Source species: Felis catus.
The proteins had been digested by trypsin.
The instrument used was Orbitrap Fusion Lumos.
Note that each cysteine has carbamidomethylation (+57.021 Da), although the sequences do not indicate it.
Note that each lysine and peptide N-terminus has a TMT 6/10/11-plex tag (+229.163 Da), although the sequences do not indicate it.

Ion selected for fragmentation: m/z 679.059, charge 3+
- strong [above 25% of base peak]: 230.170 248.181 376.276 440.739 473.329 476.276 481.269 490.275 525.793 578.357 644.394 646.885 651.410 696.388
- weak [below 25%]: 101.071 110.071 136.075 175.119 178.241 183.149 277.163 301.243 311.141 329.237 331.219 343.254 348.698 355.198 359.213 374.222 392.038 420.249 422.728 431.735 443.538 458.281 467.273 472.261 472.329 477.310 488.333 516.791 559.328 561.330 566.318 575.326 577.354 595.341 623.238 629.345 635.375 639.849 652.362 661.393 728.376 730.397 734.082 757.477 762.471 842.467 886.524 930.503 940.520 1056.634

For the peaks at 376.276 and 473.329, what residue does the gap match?
Peak-to-peak difference 97.053; matches proline (P), residue mass 97.053.

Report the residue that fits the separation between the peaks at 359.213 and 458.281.
They sit 99.068 apart, and that matches valine (V) (residue mass 99.068).

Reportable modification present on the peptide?
No reportable modification.

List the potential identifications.
EVHTPSVAVELGNPK - almost certain, 99%

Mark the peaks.
y1 = 376.276; y2 = 473.329; y4 = 644.394; y5 = 757.477; y6 = 886.524; y8 = 1056.634; b1 = 359.213; b2 = 458.281; b3 = 595.341; b4 = 696.388; b4^2 = 348.698; b6^2 = 440.739; b7^2 = 490.275; b8^2 = 525.793; b9^2 = 575.326; b10^2 = 639.849; y11-18^2 = 661.393; b6-18^2 = 431.735; b7-18^2 = 481.269; b8-18^2 = 516.791; b9-18^2 = 566.318; a1 = 331.219; internal-PSVA = 355.198; immonium H = 110.071; cleaved tag = 230.170

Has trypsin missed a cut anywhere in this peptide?
No site was missed.

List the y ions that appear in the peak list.
y1, y2, y4, y5, y6 and y8.